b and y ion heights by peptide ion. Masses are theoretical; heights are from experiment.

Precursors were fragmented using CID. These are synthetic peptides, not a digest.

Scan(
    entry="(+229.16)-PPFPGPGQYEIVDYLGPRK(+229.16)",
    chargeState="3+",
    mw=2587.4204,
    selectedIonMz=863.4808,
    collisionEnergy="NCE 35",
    peak_list={266.6920: (2, "y2^2"), 315.2184: (4, "y3^2"), 327.2230: (6, "b1"), 343.7292: (2, "y4^2"), 376.2757: (21, "y1"), 400.2712: (4, "y5^2"), 424.2757: (2, "b2"), 481.8029: (100, "y6^2"), 539.3163: (4, "y7^2"), 571.3442: (47, "b3"), 588.8505: (13, "y8^2"), 629.4296: (9, "y3"), 645.3926: (17, "y9^2"), 668.3969: (9, "b4"), 686.4510: (11, "y4"), 709.9139: (8, "y10^2"), 725.4184: (13, "b5"), 791.4456: (15, "y11^2"), 799.5352: (45, "y5"), 822.4711: (13, "b6"), 855.4749: (19, "y12^2"), 879.4926: (6, "b7"), 883.9855: (2, "y13^2"), 932.5120: (19, "y14^2"), 961.0227: (13, "y15^2"), 962.5984: (17, "y6"), 1007.5512: (11, "b8"), 1009.5491: (92, "y16^2"), 1077.6254: (9, "y7"), 1083.0833: (11, "y17^2"), 1107.0833: (8, "b18^2"), 1131.6096: (36, "y18^2"), 1170.6145: (8, "b9"), 1176.6938: (9, "y8"), 1289.7778: (2, "y9"), 1299.6571: (11, "b10"), 1412.7412: (4, "b11"), 1581.8838: (6, "y11"), 1626.8365: (34, "b13")}
)

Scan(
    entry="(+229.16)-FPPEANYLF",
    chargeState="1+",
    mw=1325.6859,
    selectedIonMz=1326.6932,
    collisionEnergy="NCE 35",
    peak_list={474.2914: (1, "b2"), 627.3137: (1, "y5"), 700.3867: (8, "b4"), 771.4238: (3, "b5"), 853.4091: (2, "y7"), 885.4668: (8, "b6"), 950.4618: (100, "y8"), 1048.5302: (19, "b7"), 1161.6141: (39, "b8")}
)

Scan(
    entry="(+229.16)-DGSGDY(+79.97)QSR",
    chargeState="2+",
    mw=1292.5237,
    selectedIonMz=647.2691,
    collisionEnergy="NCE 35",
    peak_list={262.1510: (6, "y2"), 345.1971: (63, "b1"), 374.6367: (4, "y5^2"), 390.2096: (3, "y3"), 402.2186: (10, "b2"), 403.1475: (3, "y6^2"), 446.6635: (3, "y7^2"), 475.1742: (4, "y8^2"), 489.2506: (24, "b3"), 546.2721: (33, "b4"), 633.2392: (100, "y4"), 661.2991: (81, "b5"), 748.2662: (5, "y5"), 805.2876: (30, "y6"), 892.3196: (8, "y7"), 904.3287: (10, "b6"), 949.3411: (70, "y8"), 1032.3873: (18, "b7"), 1119.4193: (19, "b8")}
)

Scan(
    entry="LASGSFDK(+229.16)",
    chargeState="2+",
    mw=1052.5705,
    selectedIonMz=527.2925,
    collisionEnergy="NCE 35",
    peak_list={185.1284: (7, "b2"), 272.1605: (9, "b3"), 329.1819: (4, "b4"), 363.2052: (6, "y4^2"), 376.2757: (35, "y1"), 391.7159: (2, "y5^2"), 416.2140: (12, "b5"), 435.2319: (100, "y6^2"), 470.7505: (12, "y7^2"), 491.3027: (63, "y2"), 563.2824: (14, "b6"), 638.3711: (51, "y3"), 678.3093: (11, "b7"), 725.4031: (17, "y4"), 782.4246: (19, "y5"), 869.4566: (23, "y6")}
)

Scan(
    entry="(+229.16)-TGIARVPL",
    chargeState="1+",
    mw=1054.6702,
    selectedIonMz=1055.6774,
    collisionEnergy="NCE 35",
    peak_list={331.2179: (2, "b1"), 388.2393: (8, "b2"), 484.3242: (3, "y4"), 501.3234: (23, "b3"), 555.3613: (3, "y5"), 572.3605: (18, "b4"), 668.4454: (4, "y6"), 725.4669: (6, "y7"), 728.4617: (100, "b5"), 827.5300: (40, "b6"), 924.5828: (6, "b7")}
)

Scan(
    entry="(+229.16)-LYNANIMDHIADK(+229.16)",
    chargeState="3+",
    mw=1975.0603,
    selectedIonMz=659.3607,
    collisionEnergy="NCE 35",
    peak_list={343.2543: (14, "b1"), 376.2757: (51, "y1"), 406.7450: (17, "y5^2"), 464.2585: (4, "y6^2"), 491.3027: (22, "y2"), 506.3176: (4, "b2"), 529.7787: (4, "y7^2"), 562.3398: (100, "y3"), 586.3207: (6, "y8^2"), 620.3605: (7, "b3"), 651.3291: (53, "b9^2"), 675.4238: (30, "y4"), 678.8608: (2, "y10^2"), 691.3976: (5, "b4"), 707.8712: (39, "b10^2"), 735.8823: (3, "y11^2"), 743.3897: (24, "b11^2"), 800.9032: (27, "b12^2"), 805.4406: (14, "b5"), 812.4828: (6, "y5"), 817.4139: (7, "y12^2"), 918.5247: (11, "b6"), 927.5097: (6, "y6"), 1049.5651: (7, "b7"), 1058.5502: (2, "y7"), 1164.5920: (28, "b8")}
)

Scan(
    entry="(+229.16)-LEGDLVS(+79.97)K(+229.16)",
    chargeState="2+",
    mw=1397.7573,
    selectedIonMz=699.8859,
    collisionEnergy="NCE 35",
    peak_list={343.2543: (32, "b1"), 376.2757: (100, "y1"), 378.2169: (3, "y4^2"), 435.7304: (1, "y5^2"), 464.2411: (6, "y6^2"), 472.2969: (21, "b2"), 528.7625: (7, "y7^2"), 529.3184: (7, "b3"), 543.2741: (26, "y2"), 642.3425: (49, "y3"), 644.3453: (57, "b4"), 755.4266: (21, "y4"), 757.4293: (11, "b5"), 856.4977: (16, "b6"), 870.4535: (4, "y5"), 927.4750: (14, "y6"), 1023.4961: (9, "b7"), 1056.5176: (10, "y7")}
)

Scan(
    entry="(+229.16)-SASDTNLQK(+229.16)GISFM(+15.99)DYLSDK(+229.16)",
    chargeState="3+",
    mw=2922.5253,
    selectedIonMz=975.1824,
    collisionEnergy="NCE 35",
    peak_list={376.2757: (83, "y1"), 578.3347: (17, "y3"), 590.2983: (67, "b4"), 691.3460: (33, "b5"), 702.3984: (33, "b9^2"), 730.9091: (33, "b10^2"), 787.4511: (83, "b11^2"), 805.3889: (17, "b6"), 830.9672: (33, "b12^2"), 854.4821: (100, "y5"), 904.5013: (17, "b13^2"), 918.4730: (33, "b7"), 939.5078: (50, "y12^2"), 1003.5371: (100, "y13^2"), 1035.5325: (83, "b15^2"), 1046.5316: (17, "b8"), 1116.5444: (33, "y7"), 1167.6244: (67, "y16^2"), 1217.1222: (17, "b18^2"), 1274.6357: (100, "b19^2"), 1350.6449: (33, "y9")}
)